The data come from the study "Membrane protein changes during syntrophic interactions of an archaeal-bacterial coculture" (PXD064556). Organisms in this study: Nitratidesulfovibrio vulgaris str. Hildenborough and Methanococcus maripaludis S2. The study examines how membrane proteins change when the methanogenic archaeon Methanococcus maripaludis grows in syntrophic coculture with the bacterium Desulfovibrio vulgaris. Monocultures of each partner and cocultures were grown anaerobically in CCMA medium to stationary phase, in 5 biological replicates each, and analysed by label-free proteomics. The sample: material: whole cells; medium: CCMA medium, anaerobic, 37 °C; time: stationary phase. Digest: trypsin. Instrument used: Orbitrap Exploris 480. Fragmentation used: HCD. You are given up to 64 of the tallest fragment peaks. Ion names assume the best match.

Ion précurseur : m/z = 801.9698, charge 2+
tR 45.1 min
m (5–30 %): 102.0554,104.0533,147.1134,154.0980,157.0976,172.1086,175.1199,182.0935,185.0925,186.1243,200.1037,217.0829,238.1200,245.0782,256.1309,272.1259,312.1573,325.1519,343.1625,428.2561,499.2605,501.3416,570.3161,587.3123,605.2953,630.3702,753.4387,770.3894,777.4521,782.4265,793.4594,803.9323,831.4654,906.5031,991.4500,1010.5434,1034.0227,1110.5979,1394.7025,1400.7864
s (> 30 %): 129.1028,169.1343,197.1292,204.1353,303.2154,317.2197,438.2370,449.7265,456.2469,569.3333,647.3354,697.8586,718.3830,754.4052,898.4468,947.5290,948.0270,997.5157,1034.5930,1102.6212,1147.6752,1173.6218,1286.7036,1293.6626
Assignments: 204.14 is y2 | 317.22 is y3 | 1034.59 is y9 | 129.10 is y1-H2O | 1286.70 is b12 | 456.25 is b5 | 569.33 is b6 | 1173.62 is b11 | 1147.68 is y10 | 438.24 is b5-H2O | 147.11 is y1 | 906.50 is y8 | 343.16 is b4 | 238.12 is b3-H2O | 102.06 is imm(E) | 587.31 is b11^2 | 753.44 is y14^2 | 325.15 is b4-H2O | 256.13 is b3 | 185.09 is b2 | 157.10 is a2 | 186.12 is y2-H2O | 501.34 is y5 | 777.45 is y7
Putative peptide: PSASLIKEFEAIIGK 90%
Modifications: none
Elemental formula: C74H123N17O22
Theoretical neutral mass: 1601.9029 Da
Mass error: +13.8 ppm
Matched intensity: 39%
Source protein: Glycolate oxidase, subunit GlcD (glcD, Q726S9)
Residues: 2-16
Organism: Nitratidesulfovibrio vulgaris
Measured neutral mass: 1601.925 Da
Apparently also in the isolation window: IGHYVEAQVLESIGVDMVDESEVLTPADEVNHIDKR, charge 5, m/z 802.20; its peaks: 175.12 is y1 | 303.22 is y2 | 770.39 is b7 | 782.43 is y6 | 898.45 is b8 | 997.52 is b9 | 1010.54 is y8 | 1110.60 is b10 | 1293.66 is y11 | 1394.70 is y12